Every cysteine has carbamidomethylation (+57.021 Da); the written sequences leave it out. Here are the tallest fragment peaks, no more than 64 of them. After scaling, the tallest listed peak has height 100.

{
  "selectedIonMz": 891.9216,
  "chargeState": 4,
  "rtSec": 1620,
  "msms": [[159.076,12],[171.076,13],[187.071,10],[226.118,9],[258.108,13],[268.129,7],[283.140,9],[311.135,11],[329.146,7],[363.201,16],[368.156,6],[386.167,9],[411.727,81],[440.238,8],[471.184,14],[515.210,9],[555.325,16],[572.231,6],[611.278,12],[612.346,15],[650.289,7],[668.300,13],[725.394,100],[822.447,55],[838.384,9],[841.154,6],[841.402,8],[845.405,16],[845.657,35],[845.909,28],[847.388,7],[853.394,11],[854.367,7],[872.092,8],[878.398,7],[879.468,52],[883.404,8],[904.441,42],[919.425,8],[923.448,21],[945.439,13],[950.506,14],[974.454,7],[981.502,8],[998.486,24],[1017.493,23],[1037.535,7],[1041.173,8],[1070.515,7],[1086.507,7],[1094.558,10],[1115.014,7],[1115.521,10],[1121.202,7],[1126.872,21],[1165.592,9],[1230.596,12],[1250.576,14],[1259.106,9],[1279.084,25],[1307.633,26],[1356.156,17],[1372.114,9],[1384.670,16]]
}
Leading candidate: GEP[+15.9949]GSAGPQGPPGPSGEEGKRGPNGEAGSAGPP[+15.9949]GPP[+15.9949]GLR (65%)
Measured neutral mass: 3563.657 Da
Peak labels: a2 = 159.076, int. P[+15.9949]G = 171.076, b2 = 187.071, int. PQ = 226.118, int. P[+15.9949]GS = 258.108, int. GPP[+15.9949] = 268.129, int. GPQ = 283.140, int. P[+15.9949]GSA = 329.146, y7 2+ = 363.201, int. P[+15.9949]GSAG = 386.167, y8 2+ = 411.727, y9 2+ = 440.238, b6 = 515.210, y5 = 555.325, b7 = 572.231, y6 = 612.346, y7 = 725.394, y8 = 822.447, y37 4+ = 845.405, y37 4+ M+1 = 845.657, y37 4+ M+2 = 845.909, b10 = 854.367, y28 3+ = 872.092, y9 = 879.468, y29 3+ = 904.441, y30 3+ = 923.448, y10 = 950.506, y32 3+ = 998.486, y33 3+ = 1017.493, y11 = 1037.535, y34 3+ = 1041.173, y12 = 1094.558, y37 3+ = 1126.872, y13 = 1165.592, y26 2+ = 1230.596, y27 2+ = 1259.106, y28 2+ = 1307.633, y29 2+ = 1356.156, b31 2+ = 1372.114, y30 2+ = 1384.670

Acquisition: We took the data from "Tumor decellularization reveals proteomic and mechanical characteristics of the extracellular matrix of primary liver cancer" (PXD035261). Sampled organism(s): Homo sapiens. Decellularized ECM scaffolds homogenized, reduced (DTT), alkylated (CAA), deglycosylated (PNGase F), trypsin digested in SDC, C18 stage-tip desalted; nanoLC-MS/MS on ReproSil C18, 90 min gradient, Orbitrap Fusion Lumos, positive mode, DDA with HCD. Protein digestion was performed with trypsin. Spectra were acquired by HCD fragmentation; the instrument was Orbitrap Fusion Lumos.